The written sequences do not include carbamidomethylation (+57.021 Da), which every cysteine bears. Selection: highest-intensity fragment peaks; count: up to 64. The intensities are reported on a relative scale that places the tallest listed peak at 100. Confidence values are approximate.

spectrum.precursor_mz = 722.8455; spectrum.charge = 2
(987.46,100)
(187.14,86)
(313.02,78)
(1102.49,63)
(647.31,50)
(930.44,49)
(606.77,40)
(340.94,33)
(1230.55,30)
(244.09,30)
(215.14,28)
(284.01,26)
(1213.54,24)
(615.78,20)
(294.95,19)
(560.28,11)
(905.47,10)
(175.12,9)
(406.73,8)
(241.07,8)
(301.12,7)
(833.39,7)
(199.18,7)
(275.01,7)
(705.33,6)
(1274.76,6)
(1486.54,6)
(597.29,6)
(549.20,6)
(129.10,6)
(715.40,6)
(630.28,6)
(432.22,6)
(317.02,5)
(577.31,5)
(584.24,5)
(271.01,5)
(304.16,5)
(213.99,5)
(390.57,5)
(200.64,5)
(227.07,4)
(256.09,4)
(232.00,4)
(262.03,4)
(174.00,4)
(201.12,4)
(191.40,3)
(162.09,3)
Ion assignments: {"175.12": "y1", "187.14": "a2", "215.14": "b2", "244.09": "internal-QD", "301.12": "internal-QDG", "304.16": "y2", "432.22": "y3", "560.28": "y4", "606.77": "y10-H2O++", "615.78": "y10++", "630.28": "y5-NH3", "647.31": "y5", "833.39": "y6", "930.44": "y7", "987.46": "y8", "1102.49": "y9", "1213.54": "y10-NH3", "1230.55": "y10"}
Possible sequences:
1) TLQDGPWSQQER (prob. 99%)
Modified residues: none
Elemental formula: C61H93N19O22
Monoisotopic mass: 1443.6743 Da
Mass error: +1.5 ppm
Source protein: ATP-binding cassette sub-family C member 11 (ABCC11, Q96J66)
Organism: Homo sapiens
Order not shown by the fragments: T1-L2

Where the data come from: The sample comes from Homo sapiens. The experiment used HCD for fragmentation.